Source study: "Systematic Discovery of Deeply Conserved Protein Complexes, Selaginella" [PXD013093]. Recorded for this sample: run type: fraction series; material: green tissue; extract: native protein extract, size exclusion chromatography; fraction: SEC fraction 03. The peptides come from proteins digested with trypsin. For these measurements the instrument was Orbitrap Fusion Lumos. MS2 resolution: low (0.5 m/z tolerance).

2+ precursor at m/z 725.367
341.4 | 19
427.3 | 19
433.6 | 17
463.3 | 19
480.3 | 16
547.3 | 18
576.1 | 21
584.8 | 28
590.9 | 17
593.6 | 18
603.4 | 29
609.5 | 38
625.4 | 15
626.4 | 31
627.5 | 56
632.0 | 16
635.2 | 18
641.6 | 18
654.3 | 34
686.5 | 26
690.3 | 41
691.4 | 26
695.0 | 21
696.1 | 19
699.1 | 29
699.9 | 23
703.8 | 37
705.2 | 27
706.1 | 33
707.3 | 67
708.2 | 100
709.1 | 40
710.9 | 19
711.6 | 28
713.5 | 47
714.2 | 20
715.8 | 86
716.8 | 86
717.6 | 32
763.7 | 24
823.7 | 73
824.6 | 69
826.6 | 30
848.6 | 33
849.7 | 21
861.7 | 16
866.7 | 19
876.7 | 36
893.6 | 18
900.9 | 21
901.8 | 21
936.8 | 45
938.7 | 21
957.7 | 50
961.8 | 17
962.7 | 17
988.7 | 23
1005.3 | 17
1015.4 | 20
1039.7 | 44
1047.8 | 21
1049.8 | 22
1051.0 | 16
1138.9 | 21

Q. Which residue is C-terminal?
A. Arginine, i.e. R.

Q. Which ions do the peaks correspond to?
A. {"y(4)": 480.3, "y(5) +E": 609.5, "y(7) +VD": 823.7, "y(8) +I": 936.8, "y(9) +L": 1049.8, "b(6)": 627.5, "prec-H2O^2+": 716.8, "y(9) M+1": 1051.0}

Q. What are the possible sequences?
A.
1) GEDVLIVDEFTGR [0.95]